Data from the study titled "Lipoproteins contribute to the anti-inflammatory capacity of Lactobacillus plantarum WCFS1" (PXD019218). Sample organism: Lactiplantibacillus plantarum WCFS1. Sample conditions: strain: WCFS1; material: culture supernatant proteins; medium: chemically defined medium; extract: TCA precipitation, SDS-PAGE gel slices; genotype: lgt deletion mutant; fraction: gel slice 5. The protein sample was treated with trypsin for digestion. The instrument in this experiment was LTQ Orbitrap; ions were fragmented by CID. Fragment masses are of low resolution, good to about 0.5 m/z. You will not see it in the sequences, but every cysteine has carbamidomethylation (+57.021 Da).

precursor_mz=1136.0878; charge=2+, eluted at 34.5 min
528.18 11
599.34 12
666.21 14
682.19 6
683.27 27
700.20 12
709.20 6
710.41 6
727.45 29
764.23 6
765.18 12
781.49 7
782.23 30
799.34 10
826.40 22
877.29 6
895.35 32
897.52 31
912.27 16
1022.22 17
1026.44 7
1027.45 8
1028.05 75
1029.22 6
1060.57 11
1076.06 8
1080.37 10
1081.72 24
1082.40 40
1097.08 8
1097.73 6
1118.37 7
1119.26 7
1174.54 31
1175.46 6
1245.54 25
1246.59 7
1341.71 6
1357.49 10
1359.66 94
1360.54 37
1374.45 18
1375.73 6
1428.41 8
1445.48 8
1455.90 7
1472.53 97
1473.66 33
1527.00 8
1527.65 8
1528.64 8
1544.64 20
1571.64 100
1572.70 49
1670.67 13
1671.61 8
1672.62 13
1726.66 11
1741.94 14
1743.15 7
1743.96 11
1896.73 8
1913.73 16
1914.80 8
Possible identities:
1. NNEGDAVVINANYAVQAGLNPK: 0.90
PTMs: none
Mass error: +14.0 ppm
Share of listed intensity explained: 77%
Bond coverage: 14 of 21
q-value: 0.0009
Observed mass: 2270.161 Da
Residues whose order the peaks leave open: E3-D5, G18-K22
Explained peaks:
y5	528.18
y6	599.34
y7	727.45
y8	826.40
y9	897.52
y10	1060.57
y11	1174.54
y12	1245.54
y13	1359.66
y14	1472.53
y15	1571.64
y16	1670.67
y17	1741.94
y20(2+)	1022.22
b7	700.20
b8	799.34
b9	912.27
b10	1026.44
b13	1374.45
b14	1445.48
b15	1544.64
b16	1672.62
b17	1743.96
y7-H2O	709.20
y7-NH3	710.41
y13-H2O	1341.71
b7-H2O	682.19
b7-NH3	683.27
b8-NH3	782.23
b9-NH3	895.35
b11-NH3	1080.37
b13-NH3	1357.49
b14-NH3	1428.41
b15-NH3	1527.65
b17-NH3	1726.66
b19 or y19	1913.73
y11 13C	1175.46
y12 13C	1246.59
y13 13C	1360.54
y14 13C	1473.66
b15-NH3 13C	1528.64
y15 13C	1572.70
y16 13C	1671.61